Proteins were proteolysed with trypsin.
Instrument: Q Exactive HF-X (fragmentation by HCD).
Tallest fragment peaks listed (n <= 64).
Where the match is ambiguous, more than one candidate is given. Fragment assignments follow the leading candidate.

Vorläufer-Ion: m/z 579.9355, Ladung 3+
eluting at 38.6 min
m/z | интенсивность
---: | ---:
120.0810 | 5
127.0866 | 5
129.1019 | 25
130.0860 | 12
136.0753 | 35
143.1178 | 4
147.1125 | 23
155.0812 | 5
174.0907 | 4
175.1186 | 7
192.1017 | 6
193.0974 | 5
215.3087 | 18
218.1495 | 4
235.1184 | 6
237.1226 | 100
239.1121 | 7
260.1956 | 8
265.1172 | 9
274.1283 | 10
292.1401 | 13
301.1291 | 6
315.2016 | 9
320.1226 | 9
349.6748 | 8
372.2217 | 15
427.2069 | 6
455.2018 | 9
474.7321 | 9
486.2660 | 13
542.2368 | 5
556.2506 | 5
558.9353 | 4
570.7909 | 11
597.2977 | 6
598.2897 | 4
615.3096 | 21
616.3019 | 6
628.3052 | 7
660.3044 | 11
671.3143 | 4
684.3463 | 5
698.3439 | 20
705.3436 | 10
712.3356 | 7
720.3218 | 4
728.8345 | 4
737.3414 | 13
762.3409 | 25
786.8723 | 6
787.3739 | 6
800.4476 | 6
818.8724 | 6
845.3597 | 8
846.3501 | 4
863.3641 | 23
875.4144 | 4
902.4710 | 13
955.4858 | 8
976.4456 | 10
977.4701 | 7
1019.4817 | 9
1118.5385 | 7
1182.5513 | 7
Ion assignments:
* 147.1125 = y1 +K
* 218.1495 = y2 +A
* 315.2016 = y3 +P
* 372.2217 = y4 +G
* 486.2660 = y5 +N
* 615.3096 = y6 +E
* 762.3409 = y7 +M[Oxidation]
* 1019.4817 = y10 +SGI
* 1182.5513 = y11 +Y
* 660.3044 = y12^2 +H
* 737.3414 = y14^2 +GP
* 818.8724 = y15^2 +Y
* 265.1172 = b2 +TY
* 556.2506 = b5 +GPH
* 863.3641 = b8 +YSG
* 976.4456 = b9 +I
* 129.1019 = y1-H2O
* 130.0860 = y1-NH3
* 597.2977 = y6-H2O
* 698.3439 = y7-CH4SO
* 955.4858 = y10-CH4SO
* 1118.5385 = y11-CH4SO
* 628.3052 = y12-CH4SO^2
* 705.3436 = y14-CH4SO^2
* 728.8345 = y14-NH3^2
* 786.8723 = y15-CH4SO^2
* 845.3597 = b8-H2O
* 237.1226 = a2
* 127.0866 = int GP-CO
* 155.0812 = int GP
* 235.1184 = int PH
* 292.1401 = int GPH
* 301.1291 = int HY
* 455.2018 = int YGPH
* 542.2368 = int PHYSG
* 136.0753 = immonium Y
* 787.3739 = y15-CH4SO^2 isotope
Leading candidate: TYGPHYSGIM[Oxidation]ENGPAK
Est. probability: 0.99
Molecular formula: C76H112N20O25S | Calculated mass: 1736.7828 Da | Matched intensity: 73% | Backbone bonds with an ion: 13 of 15 | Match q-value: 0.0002 | Measured neutral mass: 1736.785 Da | Order taken from the database: G3-P4, S7-G8